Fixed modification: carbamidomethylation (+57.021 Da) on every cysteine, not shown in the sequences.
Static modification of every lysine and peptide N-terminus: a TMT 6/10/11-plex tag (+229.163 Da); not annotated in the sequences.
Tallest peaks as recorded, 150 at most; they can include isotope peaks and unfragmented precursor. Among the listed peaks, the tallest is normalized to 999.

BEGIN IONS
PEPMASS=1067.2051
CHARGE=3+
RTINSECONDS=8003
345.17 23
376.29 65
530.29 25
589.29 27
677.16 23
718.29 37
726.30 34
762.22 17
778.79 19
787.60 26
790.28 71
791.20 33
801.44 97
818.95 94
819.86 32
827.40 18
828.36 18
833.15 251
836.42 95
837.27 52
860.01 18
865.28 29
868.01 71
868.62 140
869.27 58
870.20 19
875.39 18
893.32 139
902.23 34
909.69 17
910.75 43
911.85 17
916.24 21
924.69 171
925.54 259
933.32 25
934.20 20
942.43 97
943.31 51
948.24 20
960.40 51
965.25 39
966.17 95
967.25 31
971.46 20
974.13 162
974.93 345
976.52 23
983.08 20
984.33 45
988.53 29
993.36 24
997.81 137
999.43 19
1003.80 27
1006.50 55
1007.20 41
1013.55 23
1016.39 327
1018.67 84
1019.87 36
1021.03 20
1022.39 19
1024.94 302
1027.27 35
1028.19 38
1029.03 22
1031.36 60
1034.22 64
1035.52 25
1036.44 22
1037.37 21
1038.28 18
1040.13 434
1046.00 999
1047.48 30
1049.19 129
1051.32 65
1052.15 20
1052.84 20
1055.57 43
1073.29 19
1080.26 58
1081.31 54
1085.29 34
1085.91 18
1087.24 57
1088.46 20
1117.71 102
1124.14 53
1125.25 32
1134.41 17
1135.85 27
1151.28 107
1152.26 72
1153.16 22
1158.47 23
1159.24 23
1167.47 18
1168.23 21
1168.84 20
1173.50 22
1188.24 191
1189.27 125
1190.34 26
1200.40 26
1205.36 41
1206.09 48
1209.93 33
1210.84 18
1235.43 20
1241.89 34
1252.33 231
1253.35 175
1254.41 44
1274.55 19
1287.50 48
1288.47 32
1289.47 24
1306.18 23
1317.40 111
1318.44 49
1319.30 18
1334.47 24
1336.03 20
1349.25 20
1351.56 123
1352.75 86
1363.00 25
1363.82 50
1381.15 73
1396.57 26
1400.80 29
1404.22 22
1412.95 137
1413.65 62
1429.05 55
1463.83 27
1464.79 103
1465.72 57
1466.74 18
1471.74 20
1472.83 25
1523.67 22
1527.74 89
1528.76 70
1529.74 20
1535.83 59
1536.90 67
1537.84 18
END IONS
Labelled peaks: 589.29 y3 +NVK, 718.29 y4 +E, 865.28 y5 +M[Oxidation], 966.17 y6 +T, 1080.26 y7 +N, 1151.28 y8 +A, 1252.33 y9 +T, 1351.56 y10 +V, 1464.79 y11 +L, 893.32 y14^2+ +LHA, 942.43 y15^2+ +P, 677.16 b4, 790.28 b5 +L, 1188.24 b9, 1317.40 b10 +E, 1527.74 b12 +PL, 833.15 b13^2+ +H, 868.62 b14^2+ +A, 924.69 b15^2+ +L, 974.93 b16^2+ +V, 1024.94 b17^2+ +T, 1117.71 b19^2+ +AN, 1412.95 b24^2+, 997.81 y16-17^2+ or y16-18^2+, 1016.39 b17-17^2+ or b17-18^2+, 791.20 b5 M+1, 967.25 y6 M+1, 1152.26 y8 M+1, 1189.27 b9 M+1, 1253.35 y9 M+1, 1318.44 b10 M+1, 1352.75 y10 M+1, 1465.72 y11 M+1, 1528.76 b12 M+1
Putative peptide: DGQM[Oxidation]LPGEDEPLHALVTANTM[Oxidation]ENVK, 0.99
Mods: oxidation on M4 and oxidation on M21
Chemical formula: C130[13C]8H225N33[15N]2O47S2
Calculated mass: 3198.5943 Da
Precursor mass error: -0.2 ppm
Matched intensity: 42%
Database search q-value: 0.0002
Protein match: Splicing factor 1 (SF1, Q15637)
Residues: 192-216
Species: Homo sapiens
Neutral mass: 3198.593 Da
Order taken from the database: D1-M4, P6-D9, N23-V24

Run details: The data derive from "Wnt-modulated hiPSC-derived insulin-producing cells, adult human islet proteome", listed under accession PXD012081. Sampled organism(s): Homo sapiens. Recorded for this sample: run type: fraction series; material: hiPSC-derived pancreatic endocrine cells and adult pancreatic islets (mixed in TMT pool); extract: basic pH reversed-phase peptide fraction. Digestion: trypsin. Spectra were acquired by CID fragmentation; the instrument was Orbitrap Fusion. Low-resolution MS/MS; allow 0.5 m/z on fragment masses.